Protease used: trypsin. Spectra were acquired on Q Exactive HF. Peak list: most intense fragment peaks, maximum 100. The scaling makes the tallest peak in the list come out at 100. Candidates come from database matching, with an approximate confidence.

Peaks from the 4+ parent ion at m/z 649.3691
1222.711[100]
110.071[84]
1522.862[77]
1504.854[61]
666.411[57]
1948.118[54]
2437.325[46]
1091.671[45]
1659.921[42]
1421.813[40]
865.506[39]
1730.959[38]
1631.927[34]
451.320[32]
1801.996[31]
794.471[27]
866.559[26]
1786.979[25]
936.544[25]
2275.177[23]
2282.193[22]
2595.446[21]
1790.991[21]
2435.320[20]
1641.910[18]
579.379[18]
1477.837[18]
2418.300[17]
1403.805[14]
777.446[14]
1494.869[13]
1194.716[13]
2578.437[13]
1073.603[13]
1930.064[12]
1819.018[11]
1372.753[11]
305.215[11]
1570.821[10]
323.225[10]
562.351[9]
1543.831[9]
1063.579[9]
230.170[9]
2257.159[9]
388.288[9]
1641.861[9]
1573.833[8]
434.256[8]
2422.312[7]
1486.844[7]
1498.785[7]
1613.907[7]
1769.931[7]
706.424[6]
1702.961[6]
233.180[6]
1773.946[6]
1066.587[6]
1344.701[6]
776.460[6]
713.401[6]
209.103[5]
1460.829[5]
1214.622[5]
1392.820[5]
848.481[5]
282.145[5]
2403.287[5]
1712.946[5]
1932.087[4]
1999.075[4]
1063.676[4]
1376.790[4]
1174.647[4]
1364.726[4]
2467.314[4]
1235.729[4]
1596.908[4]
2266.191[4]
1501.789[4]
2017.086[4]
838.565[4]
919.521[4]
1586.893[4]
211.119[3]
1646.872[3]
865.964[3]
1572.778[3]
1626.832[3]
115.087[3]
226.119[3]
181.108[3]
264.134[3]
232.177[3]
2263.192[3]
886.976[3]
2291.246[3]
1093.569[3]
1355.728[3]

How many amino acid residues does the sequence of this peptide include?
It has 15 residues.

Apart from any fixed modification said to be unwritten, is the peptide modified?
Modified: yes (a TMTpro tag on the N-terminus, a TMTpro tag on K2 and a TMTpro tag on K15).

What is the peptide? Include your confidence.
(tmtpro)-EK(tmtpro)PQMPTTHAAQSQK(tmtpro) (0.99)

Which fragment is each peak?
110.07 → imm(H)
181.11 → internal HA-CO
209.10 → internal HA
226.12 → internal PQ
305.22 → tag ion
434.26 → b1+
451.32 → y1+
562.35 → y2-NH3+
579.38 → y2+
666.41 → y3+
776.46 → y4-H2O+
777.45 → y4-NH3+
794.47 → y4+
838.57 → a2+
848.48 → y5-NH3+
865.51 → y5+
866.56 → b2+
919.52 → y6-NH3+
936.54 → y6+
1063.58 → b14-H2O++
1063.68 → a4+
1073.60 → y7+
1091.67 → b4+
1174.65 → y8+
1194.72 → a5+
1222.71 → b5+
1355.73 → y10-NH3+
1372.75 → y10+

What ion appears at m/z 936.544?
m/z 936.544 corresponds to y6+, i.e. the last 6 residues (AAQSQK), charge 1+.